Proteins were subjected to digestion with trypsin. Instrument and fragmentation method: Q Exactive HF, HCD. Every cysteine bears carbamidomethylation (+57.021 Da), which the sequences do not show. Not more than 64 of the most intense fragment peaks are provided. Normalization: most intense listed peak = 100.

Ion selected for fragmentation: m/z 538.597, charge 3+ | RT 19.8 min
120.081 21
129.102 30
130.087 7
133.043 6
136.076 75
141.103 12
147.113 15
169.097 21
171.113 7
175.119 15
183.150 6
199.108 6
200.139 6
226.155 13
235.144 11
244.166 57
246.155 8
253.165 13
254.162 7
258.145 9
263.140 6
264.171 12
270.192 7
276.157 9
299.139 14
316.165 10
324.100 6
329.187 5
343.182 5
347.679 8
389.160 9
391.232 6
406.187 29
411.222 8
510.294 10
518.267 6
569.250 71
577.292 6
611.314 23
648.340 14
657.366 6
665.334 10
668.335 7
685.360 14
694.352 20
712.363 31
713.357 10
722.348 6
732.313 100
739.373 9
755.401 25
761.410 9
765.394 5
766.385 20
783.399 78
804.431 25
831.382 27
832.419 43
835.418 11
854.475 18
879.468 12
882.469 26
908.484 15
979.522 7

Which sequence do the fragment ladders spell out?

The precursor's neutral mass is 1612.769 Da, given m/z 538.597 and charge 3+.

y fragments, read from the C-terminus, starting with one water and one proton (19.018):
y1 175.119: +156.101 = R
y2 246.155: +71.036 = A
y3 406.187: +160.032 = C(+57.02)
y4 569.250: +163.063 = Y
y5 732.313: +163.063 = Y
y6 831.382: +99.069 = V
From the final y ion to the full peptide (MH+): 782.39 = a gap of unknown composition

Beginning at a proton (1.007), read the b ions from the N-terminus:
b2 270.192: +269.185 = a gap that fits L/I + R (order open)
b ion 611.314: +341.122 = a gap of unknown composition
b ion 712.363: +101.049 = T
b ion 783.399: +71.036 = A
b ion 882.469: +99.070 = V

These singly charged ions give only part of the sequence: [269.185 Da][341.122 Da]TAVYYCAR.

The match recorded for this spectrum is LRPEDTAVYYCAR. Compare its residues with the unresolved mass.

269.185 Da is LR, whose residues add up to 269.185.
341.122 Da is PED, whose residues add up to 341.122.
Total: 1612.767 Da calculated, 1612.769 Da from the precursor.

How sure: very strong
What each peak is: y5 (732.31); b7 (783.40); imm. Y (136.08); y4 (569.25); b6 (712.36); y3 (406.19); y6 (831.38); b8 (882.47); a7 (755.40); b5 (611.31); b6-H2O (694.35); a8 (854.48); y1 (175.12); b2-NH3 (253.17); internal-VY-CO (235.14); y3-NH3 (389.16); b6-H2O^2 (347.68); y2 (246.16); b2 (270.19); internal-AV (171.11); internal-RP (254.16); internal-VY (263.14); internal-YC (324.10); imm. C(cam) (133.04); b7-H2O (765.39)